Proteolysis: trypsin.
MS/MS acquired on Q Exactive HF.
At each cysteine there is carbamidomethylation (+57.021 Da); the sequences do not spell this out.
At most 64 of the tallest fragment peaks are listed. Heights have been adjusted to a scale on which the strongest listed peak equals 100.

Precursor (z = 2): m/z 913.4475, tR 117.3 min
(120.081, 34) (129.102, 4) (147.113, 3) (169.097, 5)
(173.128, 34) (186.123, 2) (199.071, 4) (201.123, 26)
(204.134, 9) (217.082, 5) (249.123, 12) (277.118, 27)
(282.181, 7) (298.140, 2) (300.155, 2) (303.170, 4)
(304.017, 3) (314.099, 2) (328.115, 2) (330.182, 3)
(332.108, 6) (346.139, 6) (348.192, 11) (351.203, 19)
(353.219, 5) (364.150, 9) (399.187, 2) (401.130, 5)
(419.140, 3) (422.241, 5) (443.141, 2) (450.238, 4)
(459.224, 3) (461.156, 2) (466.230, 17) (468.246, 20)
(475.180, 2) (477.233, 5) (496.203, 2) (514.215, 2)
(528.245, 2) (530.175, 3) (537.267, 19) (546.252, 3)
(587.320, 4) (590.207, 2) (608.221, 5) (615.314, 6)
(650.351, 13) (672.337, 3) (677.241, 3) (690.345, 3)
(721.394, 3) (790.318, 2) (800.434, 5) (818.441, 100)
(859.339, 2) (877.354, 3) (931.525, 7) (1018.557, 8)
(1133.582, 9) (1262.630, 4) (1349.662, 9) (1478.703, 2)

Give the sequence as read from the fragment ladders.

Neutral mass 1824.880 Da (precursor m/z 913.4475, 2+).

Stepping through the y ions from the C-terminus, beginning from water plus a proton (19.018):
y1 147.113: +128.095 = K
y2 204.134: +57.021 = G
y3 351.203: +147.069 = F
y4 466.230: +115.027 = D
y5 537.267: +71.037 = A
y6 650.351: +113.084 = L/I
y7 721.394: +71.043 = A
y8 818.441: +97.047 = P
y9 931.525: +113.084 = L/I
y10 1018.557: +87.032 = S
y11 1133.582: +115.025 = D
y12 1262.630: +129.048 = E
y13 1349.662: +87.032 = S
y14 1478.703: +129.041 = E
MH+ minus the last y ion: 347.18 = an unread stretch

b ladder, starting at 1.007 for a proton, read from the N-terminus:
b2 201.123: +200.116 = maybe L/I + S, or T + V; order not shown
b3 348.192: +147.069 = F
b4 477.233: +129.041 = E

Reading, N- to C-terminus: [200.116 Da]FESEDSLPALADFGK (unresolved stretches are given as masses). Mass does not tell L from I, so L stands for either.

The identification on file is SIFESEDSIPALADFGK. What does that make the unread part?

200.116: SI, 200.116 by calculation
Whole peptide: calculated 1824.878 Da, measured 1824.880.

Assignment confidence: high, 99%
Fragment annotation: 120.081 -> imm F, 129.102 -> y1-H2O, 147.113 -> y1, 169.097 -> internal PA, 173.128 -> a2, 186.123 -> y2-H2O, 199.071 -> internal ES-H2O, 201.123 -> b2, 204.134 -> y2, 217.082 -> internal ES, 249.123 -> internal FE-CO, 277.118 -> internal FE, 282.181 -> internal IPA, 300.155 -> internal LAD, 314.099 -> internal SED-H2O, 330.182 -> b3-H2O, 332.108 -> internal SED, 346.139 -> internal FES-H2O, 348.192 -> b3, 351.203 -> y3, 353.219 -> internal PALA, 364.150 -> internal FES, 419.140 -> internal SEDS, 459.224 -> b4-H2O, 466.230 -> y4, 468.246 -> internal PALAD, 477.233 -> b4, 537.267 -> y5, 546.252 -> b5-H2O, 615.314 -> internal PALADF, 650.351 -> y6, 721.394 -> y7, 790.318 -> b7-H2O, 800.434 -> y8-H2O, 818.441 -> y8, 877.354 -> b8-H2O, 931.525 -> y9, 1018.557 -> y10, 1133.582 -> y11, 1262.630 -> y12, 1349.662 -> y13, 1478.703 -> y14